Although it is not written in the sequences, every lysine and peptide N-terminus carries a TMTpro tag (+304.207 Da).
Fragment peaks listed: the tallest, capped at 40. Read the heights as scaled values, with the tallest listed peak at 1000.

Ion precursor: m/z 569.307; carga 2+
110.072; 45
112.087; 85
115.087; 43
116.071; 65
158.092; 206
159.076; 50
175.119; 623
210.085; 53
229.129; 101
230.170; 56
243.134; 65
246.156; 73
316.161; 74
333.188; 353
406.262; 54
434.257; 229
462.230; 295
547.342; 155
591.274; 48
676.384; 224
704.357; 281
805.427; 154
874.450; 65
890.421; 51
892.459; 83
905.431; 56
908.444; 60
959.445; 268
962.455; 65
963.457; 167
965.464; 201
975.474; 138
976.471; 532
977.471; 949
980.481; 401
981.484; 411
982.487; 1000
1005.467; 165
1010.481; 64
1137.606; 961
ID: EIEESAR (confident)
Modified residues: only the fixed ones; Calculated mass: 1136.5998 Da; Intensity explained: 45%; Bond coverage: 6 of 6; Protein: Titin (TTN, Q8WZ42); Position in protein: 24592-24598; Neutral mass: 1136.599 Da
Fragment ions: 1137.606 [p]; 175.119 [y1]; 333.188 [y3]; 462.230 [y4]; 704.357 [y6]; 434.257 [b1]; 676.384 [b3]; 158.092 [y1-NH3]; 547.342 [b2]; 805.427 [b4]; 229.129 [y2-NH3]; 112.087 [R-NH3 immonium]; 892.459 [b5]; 316.161 [y3-NH3]; 246.156 [y2]; 874.450 [b5-H2O]; 406.262 [a1]; 591.274 [y5]

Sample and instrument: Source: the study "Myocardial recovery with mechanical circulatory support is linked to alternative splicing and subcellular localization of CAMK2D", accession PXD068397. Derived from Homo sapiens. Proteins were digested with trypsin. Measurements were performed with Q Exactive HF-X as the instrument. Charge deconvolution was applied to those fragments whose charge was readable.